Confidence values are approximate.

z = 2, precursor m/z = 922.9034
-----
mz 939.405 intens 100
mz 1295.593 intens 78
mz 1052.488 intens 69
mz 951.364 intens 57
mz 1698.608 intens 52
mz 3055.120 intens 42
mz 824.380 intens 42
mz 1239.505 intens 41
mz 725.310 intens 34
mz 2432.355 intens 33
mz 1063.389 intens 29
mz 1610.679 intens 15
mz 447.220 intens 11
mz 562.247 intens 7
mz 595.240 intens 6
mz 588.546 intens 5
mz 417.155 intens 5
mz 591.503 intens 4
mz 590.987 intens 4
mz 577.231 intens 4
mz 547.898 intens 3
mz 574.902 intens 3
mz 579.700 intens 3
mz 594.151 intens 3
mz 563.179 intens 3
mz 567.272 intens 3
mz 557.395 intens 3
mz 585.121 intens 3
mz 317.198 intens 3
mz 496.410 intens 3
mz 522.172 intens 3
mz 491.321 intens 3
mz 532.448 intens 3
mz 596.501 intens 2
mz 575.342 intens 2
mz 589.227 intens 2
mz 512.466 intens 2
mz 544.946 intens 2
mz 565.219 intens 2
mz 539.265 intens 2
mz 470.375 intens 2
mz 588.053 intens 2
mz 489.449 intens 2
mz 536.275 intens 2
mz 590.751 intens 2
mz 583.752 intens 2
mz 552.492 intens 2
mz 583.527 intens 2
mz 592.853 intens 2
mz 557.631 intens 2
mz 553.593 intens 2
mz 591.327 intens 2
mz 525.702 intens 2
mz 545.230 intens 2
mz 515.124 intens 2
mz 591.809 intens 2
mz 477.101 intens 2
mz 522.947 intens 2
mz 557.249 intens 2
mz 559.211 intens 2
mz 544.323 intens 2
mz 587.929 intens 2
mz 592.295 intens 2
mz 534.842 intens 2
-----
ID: SAFDEGWIDVYDNEGK
Confidence: 90%
Runners-up: none found
Monoisotopic mass: 1843.7901 Da
Precursor error: +1.2 ppm
Explained intensity: 46%
Cleavages seen: 7 of 15
Protein: Oligopeptidase F (CD630_32690, Q180B4)
Protein's organism: Clostridioides difficile
Matched peaks:
-----
mz 939.405 intens 100 y8
mz 1295.593 intens 78 y11
mz 1052.488 intens 69 y9
mz 951.364 intens 57 ?
mz 1698.608 intens 52 ?
mz 3055.120 intens 42 ?
mz 824.380 intens 42 y7
mz 1239.505 intens 41 ?
mz 725.310 intens 34 y6
mz 2432.355 intens 33 ?
mz 1063.389 intens 29 ?
mz 1610.679 intens 15 ?
mz 447.220 intens 11 y4
mz 562.247 intens 7 y5
mz 595.240 intens 6 ?
mz 588.546 intens 5 ?
mz 417.155 intens 5 ?
mz 591.503 intens 4 ?
mz 590.987 intens 4 ?
mz 577.231 intens 4 ?
mz 547.898 intens 3 ?
mz 574.902 intens 3 ?
mz 579.700 intens 3 ?
mz 594.151 intens 3 ?
mz 563.179 intens 3 ?
mz 567.272 intens 3 ?
mz 557.395 intens 3 ?
mz 585.121 intens 3 ?
mz 317.198 intens 3 ?
mz 496.410 intens 3 ?
mz 522.172 intens 3 ?
mz 491.321 intens 3 ?
mz 532.448 intens 3 ?
mz 596.501 intens 2 ?
mz 575.342 intens 2 ?
mz 589.227 intens 2 b6-H2O
mz 512.466 intens 2 ?
mz 544.946 intens 2 ?
mz 565.219 intens 2 ?
mz 539.265 intens 2 ?
mz 470.375 intens 2 ?
mz 588.053 intens 2 ?
mz 489.449 intens 2 ?
mz 536.275 intens 2 ?
mz 590.751 intens 2 ?
mz 583.752 intens 2 ?
mz 552.492 intens 2 ?
mz 583.527 intens 2 ?
mz 592.853 intens 2 ?
mz 557.631 intens 2 ?
mz 553.593 intens 2 ?
mz 591.327 intens 2 ?
mz 525.702 intens 2 ?
mz 545.230 intens 2 ?
mz 515.124 intens 2 ?
mz 591.809 intens 2 ?
mz 477.101 intens 2 ?
mz 522.947 intens 2 ?
mz 557.249 intens 2 ?
mz 559.211 intens 2 ?
mz 544.323 intens 2 ?
mz 587.929 intens 2 ?
mz 592.295 intens 2 ?
mz 534.842 intens 2 ?
-----

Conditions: The material is from Clostridioides difficile 630. The study compares the proteomes of Peptoclostridium difficile vegetative cells and spores. 15N-labelled vegetative cells are mixed with unlabelled spores for relative quantification of proteins shared or specific to each cell form. Sample details: strain: 630; method: 15N metabolic labelling; ZIC-HILIC fractionation; nanoLC FT-ICR MS/MS. Proteins were digested with trypsin.